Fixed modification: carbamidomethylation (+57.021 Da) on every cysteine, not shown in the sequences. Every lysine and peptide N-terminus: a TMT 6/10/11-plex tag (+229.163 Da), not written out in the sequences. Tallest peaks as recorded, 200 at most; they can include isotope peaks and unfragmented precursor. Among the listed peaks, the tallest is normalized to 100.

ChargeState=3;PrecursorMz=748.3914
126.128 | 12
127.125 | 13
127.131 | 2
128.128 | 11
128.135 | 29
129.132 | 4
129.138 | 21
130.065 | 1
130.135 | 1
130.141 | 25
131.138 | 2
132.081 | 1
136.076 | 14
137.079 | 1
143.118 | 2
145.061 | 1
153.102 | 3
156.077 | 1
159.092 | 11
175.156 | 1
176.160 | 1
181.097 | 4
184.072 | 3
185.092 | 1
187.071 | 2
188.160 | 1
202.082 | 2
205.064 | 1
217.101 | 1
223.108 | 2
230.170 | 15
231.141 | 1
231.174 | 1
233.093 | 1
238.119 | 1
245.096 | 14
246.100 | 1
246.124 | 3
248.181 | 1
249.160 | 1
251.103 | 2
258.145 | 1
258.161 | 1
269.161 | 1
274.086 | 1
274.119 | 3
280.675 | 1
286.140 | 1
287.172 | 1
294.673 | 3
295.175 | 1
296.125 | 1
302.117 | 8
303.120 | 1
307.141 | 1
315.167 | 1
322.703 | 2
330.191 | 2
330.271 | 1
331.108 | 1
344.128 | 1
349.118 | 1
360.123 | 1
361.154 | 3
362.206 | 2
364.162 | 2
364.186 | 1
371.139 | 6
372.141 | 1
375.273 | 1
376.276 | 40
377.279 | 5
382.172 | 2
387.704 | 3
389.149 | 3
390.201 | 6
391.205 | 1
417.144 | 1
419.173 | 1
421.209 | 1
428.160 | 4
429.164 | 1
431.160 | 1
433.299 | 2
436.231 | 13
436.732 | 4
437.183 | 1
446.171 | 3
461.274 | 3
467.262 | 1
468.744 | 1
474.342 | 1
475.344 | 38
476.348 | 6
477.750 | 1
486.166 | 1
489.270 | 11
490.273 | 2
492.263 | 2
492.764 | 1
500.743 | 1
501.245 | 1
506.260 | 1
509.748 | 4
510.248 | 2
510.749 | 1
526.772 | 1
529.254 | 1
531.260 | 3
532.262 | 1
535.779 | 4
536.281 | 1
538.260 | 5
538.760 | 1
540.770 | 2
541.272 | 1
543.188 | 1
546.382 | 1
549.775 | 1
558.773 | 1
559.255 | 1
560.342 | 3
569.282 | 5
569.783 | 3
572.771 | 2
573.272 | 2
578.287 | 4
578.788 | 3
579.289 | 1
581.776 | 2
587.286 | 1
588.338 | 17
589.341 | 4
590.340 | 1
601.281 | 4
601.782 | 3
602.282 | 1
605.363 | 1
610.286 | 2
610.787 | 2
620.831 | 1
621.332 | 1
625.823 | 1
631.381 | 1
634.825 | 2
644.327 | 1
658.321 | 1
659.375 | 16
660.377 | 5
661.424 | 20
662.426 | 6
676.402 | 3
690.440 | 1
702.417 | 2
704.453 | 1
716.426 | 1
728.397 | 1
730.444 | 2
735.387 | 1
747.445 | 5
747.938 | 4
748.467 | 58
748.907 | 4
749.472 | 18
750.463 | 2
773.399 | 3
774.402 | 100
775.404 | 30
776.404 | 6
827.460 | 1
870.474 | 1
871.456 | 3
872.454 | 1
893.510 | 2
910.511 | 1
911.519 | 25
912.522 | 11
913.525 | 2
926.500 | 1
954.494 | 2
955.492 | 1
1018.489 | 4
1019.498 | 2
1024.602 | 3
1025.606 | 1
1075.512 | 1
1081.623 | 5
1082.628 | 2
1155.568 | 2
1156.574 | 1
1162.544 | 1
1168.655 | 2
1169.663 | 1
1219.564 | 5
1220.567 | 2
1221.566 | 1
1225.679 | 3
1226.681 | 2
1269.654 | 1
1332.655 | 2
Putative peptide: CVVADPM[Oxidation]GSGLYSWVK
Confidence: 0.99
Molecular formula: C95[13C]8H161N21[15N]2O28S2
Precursor error: -0.4 ppm
Matched intensity: 70%
From protein: cysteine synthase (Synpcc7942_0171, Q31RW6)
Location: 245-260
Neutral mass: 2242.152 Da
Stretches of unproven order: Y12-S13
Interpreted peaks:
376.276 → y1
475.344 → y2
661.424 → y3
911.519 → y5
1024.602 → y6
1081.623 → y7
1168.655 → y8
1225.679 → y9
735.387 → y11^2
390.201 → b1
489.270 → b2
588.338 → b3
659.375 → b4
774.402 → b5
871.456 → b6
1018.489 → b7
1075.512 → b8
1162.544 → b9
1219.564 → b10
1332.655 → b11
322.703 → y3-17^2
730.444 → y4-18
893.510 → y5-18
954.494 → b7-64
1155.568 → b10-64
362.206 → a1
461.274 → a2
560.342 → a3
631.381 → a4
145.061 → int(GS)
184.072 → int(GSG-18)
187.071 → int(AD)
202.082 → int(GSG)
205.064 → int(M[Oxidation]G)
217.101 → int(PM[Oxidation]-28)
223.108 → int(YS-28)
233.093 → int(YS-18)
245.096 → int(PM[Oxidation])
246.124 → int(SW-28)
251.103 → int(YS)
258.145 → int(SGL)
274.119 → int(SW)
286.140 → int(VAD)
302.117 → int(PM[Oxidation]G)
315.167 → int(GSGL)
349.118 → int(M[Oxidation]GSG)
360.123 → int(DPM[Oxidation])
364.186 → int(LYS)
389.149 → int(PM[Oxidation]GS)
417.144 → int(DPM[Oxidation]G)
419.173 → int(YSW-18)
421.209 → int(SGLY)
431.160 → int(ADPM[Oxidation])
437.183 → int(YSW)
446.171 → int(PM[Oxidation]GSG)
559.255 → int(PM[Oxidation]GSGL)
136.076 → imm(Y)
159.092 → imm(W)
230.170 → cleaved tag
126.128 → reporter
127.125 → reporter
127.131 → reporter
128.128 → reporter
128.135 → reporter
129.132 → reporter
129.138 → reporter
130.135 → reporter
130.141 → reporter
131.138 → reporter
137.079 → imm(Y) M+1
231.174 → cleaved tag M+1
246.100 → int(PM[Oxidation]) M+1
303.120 → int(PM[Oxidation]G) M+1
377.279 → y1 M+1
391.205 → b1 M+1
476.348 → y2 M+1
490.273 → b2 M+1
589.341 → b3 M+1
590.340 → b3 M+2
660.377 → b4 M+1
662.426 → y3 M+1
775.404 → b5 M+1
776.404 → b5 M+2
872.454 → b6 M+1
912.522 → y5 M+1
913.525 → y5 M+2
955.492 → b7-64 M+1
1019.498 → b7 M+1
1025.606 → y6 M+1
1082.628 → y7 M+1
1156.574 → b10-64 M+1
1169.663 → y8 M+1
1220.567 → b10 M+1
1221.566 → b10 M+2
1226.681 → y9 M+1

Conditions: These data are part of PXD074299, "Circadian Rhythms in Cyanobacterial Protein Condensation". The specimen is from Synechococcus elongatus PCC 7942 = FACHB-805. Sample conditions: strain: PCC 7942; time: dusk; extract: insoluble pellet fraction. Proteins were digested with trypsin. Mass spectrometer: Orbitrap Fusion Lumos. Fragmentation method: HCD.